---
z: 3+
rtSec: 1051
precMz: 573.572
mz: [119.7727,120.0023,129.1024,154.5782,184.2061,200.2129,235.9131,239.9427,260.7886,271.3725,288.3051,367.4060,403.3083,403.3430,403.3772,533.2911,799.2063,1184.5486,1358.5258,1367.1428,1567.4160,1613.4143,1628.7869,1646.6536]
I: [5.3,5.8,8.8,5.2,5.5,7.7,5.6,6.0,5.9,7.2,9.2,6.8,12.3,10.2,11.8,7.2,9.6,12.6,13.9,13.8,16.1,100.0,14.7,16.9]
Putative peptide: EEM(ox)EASNSEYEKEK
Match confidence: 60%
Other contenders: none close
Peak labels: {"1184.5486": "y10+", "129.1024": "y1-H2O+", "533.2911": "y4+"}

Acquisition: Origin (species): Schistosoma mansoni. Experimental condition: material: esophageal fragment of adult worm; time: adult, 45 days after mouse infection. Digested with trypsin. MS/MS acquired on Q Exactive HF.